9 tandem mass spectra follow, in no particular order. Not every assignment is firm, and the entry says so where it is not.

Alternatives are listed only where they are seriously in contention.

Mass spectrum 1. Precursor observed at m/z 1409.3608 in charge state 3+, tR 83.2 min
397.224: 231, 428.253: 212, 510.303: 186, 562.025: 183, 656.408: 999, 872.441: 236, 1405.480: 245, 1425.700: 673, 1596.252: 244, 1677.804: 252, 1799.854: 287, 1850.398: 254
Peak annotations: 397.224 PWL internal | 428.253 b4+ | 510.303 b5-NH3+ | 656.408 y5+ | 872.441 b8+ | 1425.700 y25++ | 1596.252 y28++ | 1677.804 y29++ | 1799.854 y31++ | 1850.398 y32++
Hits:
- TVLNVTDEYDLLDDGGDAVFSQLTEKDVN(+0.98)C(+57.02)LEPWLIK (35%)
- TVLNVTDEYDLLDDGGDAVFSQLTEKDVNC(+57.02)LEPWLIK at M+1 (15%)
- TVLNVTDEYDLLDDGGDAVFSQ(+0.98)LTEKDVNC(+57.02)LEPWLIK (5%)

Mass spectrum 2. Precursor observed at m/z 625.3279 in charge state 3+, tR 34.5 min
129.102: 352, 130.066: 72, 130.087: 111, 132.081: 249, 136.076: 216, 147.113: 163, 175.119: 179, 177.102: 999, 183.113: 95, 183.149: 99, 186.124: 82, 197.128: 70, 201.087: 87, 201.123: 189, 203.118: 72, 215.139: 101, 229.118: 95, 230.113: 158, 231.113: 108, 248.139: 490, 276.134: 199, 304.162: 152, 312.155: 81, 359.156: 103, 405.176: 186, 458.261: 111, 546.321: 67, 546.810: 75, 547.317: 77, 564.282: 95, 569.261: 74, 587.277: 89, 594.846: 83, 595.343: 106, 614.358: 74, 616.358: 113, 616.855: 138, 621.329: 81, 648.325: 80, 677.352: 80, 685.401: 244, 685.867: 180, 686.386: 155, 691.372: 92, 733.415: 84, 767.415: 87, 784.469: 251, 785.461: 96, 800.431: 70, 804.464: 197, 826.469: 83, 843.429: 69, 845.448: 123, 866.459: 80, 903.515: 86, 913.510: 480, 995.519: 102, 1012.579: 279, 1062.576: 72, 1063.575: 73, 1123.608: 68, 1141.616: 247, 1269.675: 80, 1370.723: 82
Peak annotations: 129.102 y1-H2O+ | 130.087 y1-NH3+ | 147.113 y1+ | 177.102 a1+ | 183.113 VT-H2O internal | 197.128 PV internal | 201.087 AE internal | 201.123 VT internal | 229.118 EV internal | 230.113 TQ internal | 248.139 a2+ | 276.134 b2+ | 312.155 PVD internal | 359.156 TQE internal | 405.176 b3+ | 458.261 y4+ | 587.277 b5-H2O+ | 614.358 y5+ | 677.352 y12-NH3++ | 685.401 y6+ | 685.867 y12++ | 784.469 y7+ | 913.510 y8+ | 1012.579 y9+ | 1123.608 y10-H2O+ | 1141.616 y10+ | 1269.675 y11+ | 1370.723 y12+
Hits:
- (+57.02)-FAEVTQEVEVARPVDK (70%)

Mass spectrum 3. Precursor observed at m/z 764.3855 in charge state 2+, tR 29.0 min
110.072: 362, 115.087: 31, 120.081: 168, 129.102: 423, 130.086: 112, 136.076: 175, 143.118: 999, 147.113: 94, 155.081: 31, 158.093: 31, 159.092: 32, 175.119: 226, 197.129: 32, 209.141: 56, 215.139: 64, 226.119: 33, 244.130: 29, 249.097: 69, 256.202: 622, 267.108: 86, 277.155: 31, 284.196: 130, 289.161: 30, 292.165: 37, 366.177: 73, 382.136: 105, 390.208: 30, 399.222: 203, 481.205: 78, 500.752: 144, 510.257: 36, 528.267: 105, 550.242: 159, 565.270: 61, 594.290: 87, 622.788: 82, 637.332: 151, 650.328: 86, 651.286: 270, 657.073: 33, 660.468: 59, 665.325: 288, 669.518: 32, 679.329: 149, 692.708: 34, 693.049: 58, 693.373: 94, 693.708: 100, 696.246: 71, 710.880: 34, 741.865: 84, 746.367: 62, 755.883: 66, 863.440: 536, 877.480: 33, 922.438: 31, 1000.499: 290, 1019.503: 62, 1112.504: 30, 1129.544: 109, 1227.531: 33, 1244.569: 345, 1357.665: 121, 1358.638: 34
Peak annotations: 110.072 H immonium | 143.118 a1+ | 158.093 y1-NH3+ | 175.119 y1+ | 197.129 LT-H2O internal | 215.139 LT internal | 249.097 EH-H2O internal | 256.202 a2+ | 267.108 EH internal | 284.196 b2+ | 289.161 y2+ | 366.177 EHV internal | 382.136 DEH internal | 390.208 y3+ | 399.222 b3+ | 481.205 DEHV internal | 500.752 y8++ | 510.257 b4-H2O+ | 528.267 b4+ | 550.242 y4+ | 565.270 y9++ | 622.788 y10++ | 637.332 a5+ | 651.286 y5+ | 665.325 b5+ | 679.329 y11++ | 746.367 y6-H2O+ | 863.440 y7+ | 877.480 b7+ | 1000.499 y8+ | 1112.504 y9-NH3+ | 1129.544 y9+ | 1227.531 y10-NH3+ | 1244.569 y10+ | 1357.665 y11+
Hits:
- (+57.02)-LLDEHVLTC(+57.02)TNR (85%)
PTMs: carbamidomethylation on the N-terminus and carbamidomethylation on C9 | Molecular formula: C63H106N20O22S | Bond coverage: 10 of 11

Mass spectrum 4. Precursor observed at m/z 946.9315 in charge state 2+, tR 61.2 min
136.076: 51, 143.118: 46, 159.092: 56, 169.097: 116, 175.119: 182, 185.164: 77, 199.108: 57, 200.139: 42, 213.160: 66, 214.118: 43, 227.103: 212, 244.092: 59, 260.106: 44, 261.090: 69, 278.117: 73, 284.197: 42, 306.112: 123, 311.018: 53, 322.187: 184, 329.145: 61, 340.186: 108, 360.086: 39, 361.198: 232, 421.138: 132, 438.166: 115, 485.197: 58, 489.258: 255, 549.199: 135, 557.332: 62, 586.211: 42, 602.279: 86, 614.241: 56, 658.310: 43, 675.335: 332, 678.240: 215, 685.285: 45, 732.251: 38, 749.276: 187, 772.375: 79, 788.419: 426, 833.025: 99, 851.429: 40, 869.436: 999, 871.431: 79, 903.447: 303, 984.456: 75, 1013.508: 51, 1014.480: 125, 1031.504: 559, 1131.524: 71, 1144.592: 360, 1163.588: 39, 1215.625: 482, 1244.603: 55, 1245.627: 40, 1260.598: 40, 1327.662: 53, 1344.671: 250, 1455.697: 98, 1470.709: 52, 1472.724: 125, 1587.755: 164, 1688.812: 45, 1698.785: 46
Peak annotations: 159.092 W immonium | 175.119 y1+ | 244.092 DQ internal | 278.117 a2+ | 306.112 b2+ | 329.145 QEA internal | 361.198 y2+ | 421.138 b3+ | 485.197 b4-CH4SO+ | 489.258 y3+ | 549.199 b4+ | 614.241 b5-CH4SO+ | 658.310 y4-NH3+ | 675.335 y4+ | 678.240 b5+ | 732.251 b6-NH3+ | 749.276 b6+ | 788.419 y5+ | 903.447 y6+ | 1014.480 y7-NH3+ | 1031.504 y7+ | 1144.592 y8+ | 1215.625 y9+ | 1344.671 y10+ | 1455.697 y11-NH3+ | 1472.724 y11+ | 1587.755 y12+ | 1688.812 y13+
Hits:
- (+57.02)-M(+15.99)TDQEAIQDLWQWR (90%)
PTMs: carbamidomethylation on the N-terminus and oxidation on M1 | Molecular formula: C82H121N23O27S | Bond coverage: 13 of 13

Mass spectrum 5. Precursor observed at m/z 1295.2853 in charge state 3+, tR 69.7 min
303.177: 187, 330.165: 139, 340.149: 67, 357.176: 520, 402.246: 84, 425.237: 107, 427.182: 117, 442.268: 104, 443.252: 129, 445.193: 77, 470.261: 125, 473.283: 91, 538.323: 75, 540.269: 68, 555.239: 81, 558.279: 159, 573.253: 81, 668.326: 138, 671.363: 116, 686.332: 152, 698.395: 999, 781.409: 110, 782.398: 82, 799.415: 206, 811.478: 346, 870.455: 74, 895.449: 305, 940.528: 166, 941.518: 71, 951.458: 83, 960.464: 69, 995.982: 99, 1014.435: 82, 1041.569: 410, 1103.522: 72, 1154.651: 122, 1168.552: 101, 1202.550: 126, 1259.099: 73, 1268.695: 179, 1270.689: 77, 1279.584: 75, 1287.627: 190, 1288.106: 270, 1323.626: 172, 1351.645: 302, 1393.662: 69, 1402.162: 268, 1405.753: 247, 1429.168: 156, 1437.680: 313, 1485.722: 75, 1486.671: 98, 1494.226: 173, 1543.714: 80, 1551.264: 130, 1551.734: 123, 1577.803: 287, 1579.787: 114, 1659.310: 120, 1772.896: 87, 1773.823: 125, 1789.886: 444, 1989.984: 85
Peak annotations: 303.177 y3+ | 330.165 ISE internal | 340.149 b3-NH3+ | 357.176 b3+ | 402.246 y4+ | 427.182 EAEP internal | 442.268 a4+ | 443.252 ISEL internal | 445.193 DISE internal | 470.261 b4+ | 473.283 y5+ | 540.269 b5-NH3+ | 668.326 b6-H2O+ | 686.332 b6+ | 698.395 y7+ | 781.409 b7-H2O+ | 782.398 b7-NH3+ | 799.415 b7+ | 811.478 y8+ | 895.449 y17++ | 940.528 y9+ | 951.458 y18-NH3++ | 1041.569 y10+ | 1103.522 y21++ | 1154.651 y11+ | 1202.550 y23-H3PO4++ | 1259.099 y24-H3PO4++ | 1268.695 y12+ | 1351.645 y27-H3PO4++ | 1402.162 y28-H3PO4++ | 1405.753 y13+ | 1437.680 y29-H3PO4++ | 1486.671 y29++ | 1494.226 y30-H3PO4++ | 1577.803 y15+ | 1789.886 y17+
Hits:
- LQDISELLATGAGLS(+79.97)ESEAEPDGDHNITELPQAVAGR (90%)
- LQDISELLATGAGLSES(+79.97)EAEPDGDHNITELPQAVAGR (5%)
The site of the modification is ambiguous.
PTMs: phosphorylation on S15 | Molecular formula: C160H260N45O65P | Bond coverage: 18 of 36

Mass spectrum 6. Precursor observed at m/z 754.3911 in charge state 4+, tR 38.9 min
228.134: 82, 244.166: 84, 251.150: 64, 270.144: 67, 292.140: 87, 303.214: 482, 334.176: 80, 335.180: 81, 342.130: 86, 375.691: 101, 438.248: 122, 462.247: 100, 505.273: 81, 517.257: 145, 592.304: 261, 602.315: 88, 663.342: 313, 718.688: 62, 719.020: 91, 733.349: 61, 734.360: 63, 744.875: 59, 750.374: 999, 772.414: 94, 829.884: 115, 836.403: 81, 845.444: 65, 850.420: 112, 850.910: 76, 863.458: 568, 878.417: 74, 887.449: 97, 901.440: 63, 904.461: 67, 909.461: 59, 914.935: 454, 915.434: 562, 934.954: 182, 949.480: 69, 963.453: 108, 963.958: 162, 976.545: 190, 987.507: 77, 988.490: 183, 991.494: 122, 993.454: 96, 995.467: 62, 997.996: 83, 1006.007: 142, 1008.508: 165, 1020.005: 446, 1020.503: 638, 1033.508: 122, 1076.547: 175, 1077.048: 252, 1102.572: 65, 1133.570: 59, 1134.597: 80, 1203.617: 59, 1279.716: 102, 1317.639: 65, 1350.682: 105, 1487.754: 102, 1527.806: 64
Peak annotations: 228.134 IN internal | 303.214 y2+ | 342.130 PDE internal | 375.691 y7++ | 462.247 b4+ | 505.273 y4+ | 517.257 b10++ | 592.304 y5+ | 602.315 b12++ | 663.342 y6+ | 733.349 y7-NH3+ | 750.374 y7+ | 772.414 b8-H2O+ | 845.444 y8-H2O+ | 850.420 b16++ | 863.458 y8+ | 904.461 b9+ | 914.935 b17++ | 915.434 b17++ isotope | 963.453 b18++ | 963.958 b18++ isotope | 976.545 y9+ | 1020.005 b19++ | 1020.503 b19++ isotope | 1033.508 b10+ | 1076.547 b20++ | 1077.048 b20++ isotope | 1203.617 b12+ | 1350.682 b13+ | 1487.754 b14+ | 1527.806 y14+
Hits:
- LPGH(+57.02)AGSINEVAFHPDEPIIISASSDKR (60%)
- (+57.02)-LPGHAGSINEVAFHPDEPIIISASSDKR (10%)
The site of the modification is ambiguous.

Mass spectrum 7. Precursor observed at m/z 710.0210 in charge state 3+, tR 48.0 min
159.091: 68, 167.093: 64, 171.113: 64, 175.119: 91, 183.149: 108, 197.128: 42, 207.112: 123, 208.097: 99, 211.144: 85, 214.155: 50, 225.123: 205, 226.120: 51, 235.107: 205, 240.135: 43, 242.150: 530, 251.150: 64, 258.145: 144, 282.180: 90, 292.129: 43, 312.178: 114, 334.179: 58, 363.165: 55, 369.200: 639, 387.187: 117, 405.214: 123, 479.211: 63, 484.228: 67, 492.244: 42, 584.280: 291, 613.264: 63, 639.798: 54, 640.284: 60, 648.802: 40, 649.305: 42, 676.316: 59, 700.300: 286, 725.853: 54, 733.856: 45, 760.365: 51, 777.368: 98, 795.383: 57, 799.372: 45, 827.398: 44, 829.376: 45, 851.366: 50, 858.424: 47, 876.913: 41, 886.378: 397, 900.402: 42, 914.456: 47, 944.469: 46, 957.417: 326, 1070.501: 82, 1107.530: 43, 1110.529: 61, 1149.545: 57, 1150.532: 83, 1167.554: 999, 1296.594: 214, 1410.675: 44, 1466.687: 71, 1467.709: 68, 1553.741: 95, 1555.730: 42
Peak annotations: 159.091 W immonium | 171.113 AV internal | 175.119 y1+ | 183.149 PL-CO internal | 207.112 YA-CO internal | 211.144 PL internal | 214.155 a2+ | 225.123 b2-NH3+ | 235.107 YA internal | 240.135 AVS-H2O internal | 242.150 b2+ | 258.145 AVS internal | 282.180 PLA internal | 292.129 QY internal | 363.165 QYA internal | 369.200 y2+ | 387.187 SGLE internal | 405.214 b3+ | 479.211 y7++ | 484.228 y3+ | 584.280 y9++ | 613.264 y4+ | 639.798 y10-H2O++ | 640.284 y10-NH3++ | 648.802 y10++ | 649.305 y10++ isotope | 700.300 y5+ | 733.856 y12++ | 777.368 y13++ | 886.378 y6+ | 944.469 b9-NH3+ | 957.417 y7+ | 1070.501 y8+ | 1149.545 y9-H2O+ | 1150.532 y9-NH3+ | 1167.554 y9+ | 1296.594 y10+ | 1466.687 y12+ | 1553.741 y13+
Hits:
- LQYAVSGLEPLAWSEDH(+57.02)R (70%)

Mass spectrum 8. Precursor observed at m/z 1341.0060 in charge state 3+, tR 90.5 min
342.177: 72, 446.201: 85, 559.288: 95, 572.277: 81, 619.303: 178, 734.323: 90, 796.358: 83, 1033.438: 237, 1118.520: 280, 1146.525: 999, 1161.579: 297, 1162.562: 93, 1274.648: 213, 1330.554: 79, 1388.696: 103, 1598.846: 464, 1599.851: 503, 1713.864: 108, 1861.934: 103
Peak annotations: 342.177 NLN internal | 446.201 PSNF internal | 559.288 PSNFL internal | 572.277 b5+ | 619.303 y5+ | 734.323 y6+ | 796.358 b14++ | 1033.438 b9+ | 1118.520 a10+ | 1146.525 b10+ | 1161.579 y10+ | 1274.648 y11+ | 1388.696 y12+ | 1598.846 y14+ | 1599.851 y14+ isotope | 1713.864 y15+
Hits:
- RVNSDC(+57.02)DSVLPSNFLLGGNIFDPLNLNSLLDEEVSR at M+2 (85%)
PTMs: carbamidomethylation on C6 | Molecular formula: C173H276N48O60S | Bond coverage: 11 of 35

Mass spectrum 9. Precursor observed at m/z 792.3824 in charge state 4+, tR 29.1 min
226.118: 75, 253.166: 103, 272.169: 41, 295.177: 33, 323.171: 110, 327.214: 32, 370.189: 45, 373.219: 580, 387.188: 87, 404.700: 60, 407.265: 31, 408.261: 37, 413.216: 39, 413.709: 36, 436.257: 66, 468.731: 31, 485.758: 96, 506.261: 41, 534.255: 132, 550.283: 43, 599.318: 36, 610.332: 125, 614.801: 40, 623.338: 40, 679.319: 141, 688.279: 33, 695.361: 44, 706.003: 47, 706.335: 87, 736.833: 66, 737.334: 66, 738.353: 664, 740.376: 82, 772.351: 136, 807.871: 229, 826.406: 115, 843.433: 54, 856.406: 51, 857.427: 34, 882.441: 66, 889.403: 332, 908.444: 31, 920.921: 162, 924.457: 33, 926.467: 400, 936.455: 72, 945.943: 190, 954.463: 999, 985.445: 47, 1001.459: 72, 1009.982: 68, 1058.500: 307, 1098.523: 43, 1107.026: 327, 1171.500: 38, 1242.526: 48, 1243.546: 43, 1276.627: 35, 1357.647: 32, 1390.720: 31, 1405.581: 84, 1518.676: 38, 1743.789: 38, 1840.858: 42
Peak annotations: 226.118 QP internal | 323.171 QPP internal | 327.214 b2+ | 370.189 b6++ | 373.219 y3+ | 404.700 b7-H2O++ | 413.709 b7++ | 436.257 PPQL internal | 468.731 b8-H2O++ | 485.758 y9++ | 550.283 y10++ | 599.318 PPQLY internal | 610.332 b5+ | 614.801 y11++ | 679.319 y12++ | 695.361 b12++ | 706.003 y19+++ | 706.335 y19+++ isotope | 736.833 y13++ | 737.334 y13++ isotope | 738.353 y20+++ | 772.351 y14++ | 807.871 y15++ | 826.406 b7+ | 882.441 y8-NH3+ | 889.403 y16++ | 926.467 a8+ | 936.455 b8-H2O+ | 945.943 y17++ | 954.463 b8+ | 1001.459 y18-NH3++ | 1009.982 y18++ | 1058.500 y19++ | 1098.523 y20-NH3++ | 1107.026 y20++ | 1276.627 b11+ | 1357.647 y12+
Hits:
- (+57.02)-IRGPEESQPPQLYAADEEEAPGTRDPTR (35%)
- IRGPE(+57.02)ESQPPQLYAADEEEAPGTRDPTR (30%)
The site of the modification is ambiguous.

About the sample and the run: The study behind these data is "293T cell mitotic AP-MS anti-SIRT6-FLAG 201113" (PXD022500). Organism(s): Homo sapiens. Sample details: strain: HEK293T; material: cells; treatment: paclitaxel (mitotic arrest); time: mitosis; medium: DMEM with 10% fetal bovine serum; extract: anti-FLAG immunoprecipitation, in-gel digest. The protease here was trypsin. Fragmentation: HCD; instrument: Q Exactive HF.